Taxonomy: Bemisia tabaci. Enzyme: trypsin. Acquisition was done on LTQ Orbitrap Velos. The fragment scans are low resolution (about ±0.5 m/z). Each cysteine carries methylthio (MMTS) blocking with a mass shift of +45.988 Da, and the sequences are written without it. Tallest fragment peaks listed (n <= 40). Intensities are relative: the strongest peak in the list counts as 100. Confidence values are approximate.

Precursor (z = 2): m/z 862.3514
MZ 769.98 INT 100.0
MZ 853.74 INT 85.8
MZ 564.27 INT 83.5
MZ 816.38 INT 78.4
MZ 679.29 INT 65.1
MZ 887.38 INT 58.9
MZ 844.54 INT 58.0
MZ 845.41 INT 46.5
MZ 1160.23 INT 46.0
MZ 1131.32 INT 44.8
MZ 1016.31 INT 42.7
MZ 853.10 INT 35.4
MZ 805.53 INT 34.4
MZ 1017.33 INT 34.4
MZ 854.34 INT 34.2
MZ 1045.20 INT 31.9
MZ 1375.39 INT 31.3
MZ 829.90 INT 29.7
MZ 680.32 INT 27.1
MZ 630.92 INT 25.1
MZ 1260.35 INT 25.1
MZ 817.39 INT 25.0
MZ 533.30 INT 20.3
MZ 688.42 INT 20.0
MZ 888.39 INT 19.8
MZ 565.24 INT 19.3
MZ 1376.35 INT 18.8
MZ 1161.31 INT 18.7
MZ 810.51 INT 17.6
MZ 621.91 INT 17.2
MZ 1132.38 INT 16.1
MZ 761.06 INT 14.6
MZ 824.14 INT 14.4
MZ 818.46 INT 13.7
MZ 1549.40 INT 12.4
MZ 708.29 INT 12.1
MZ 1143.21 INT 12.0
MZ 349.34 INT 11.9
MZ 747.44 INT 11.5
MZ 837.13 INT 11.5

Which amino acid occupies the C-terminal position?
R, that is, arginine.

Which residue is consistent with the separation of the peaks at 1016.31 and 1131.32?
With a residue mass of 115.03, aspartate (D) matches the gap of 115.01.

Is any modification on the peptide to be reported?
Modifications to report: none.

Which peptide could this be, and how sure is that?
1. NAYDEDEAHDGQGFR | firm

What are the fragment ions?
y5 564.27
y6 +D 679.29
y7 +H 816.38
y8 +A 887.38
y9 +E 1016.31
y10 +D 1131.32
y11 +E 1260.35
y11(2+) 630.92
y12 +D 1375.39
y12(2+) 688.42
y13(2+) +Y 769.98
y14(2+) +A 805.53
b6 708.29
b7 +E 837.13
b9 +AH 1045.20
b10 +D 1160.23
b14 1549.40
b10-17 1143.21
parent-18(2+) 853.10
y5+i 565.24
y6+i 680.32
y7+i 817.39
y8+i 888.39
y9+i 1017.33
y10+i 1132.38
b10+i 1161.31
y12+i 1376.35

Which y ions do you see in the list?
y5, y6, y7, y8, y9, y10, y11, y12, y13 and y14.

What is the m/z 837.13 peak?
Identity of m/z 837.13: b7 - the first 7 residues (NAYDEDE), charge 1+.

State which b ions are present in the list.
b6, b7, b9, b10 and b14.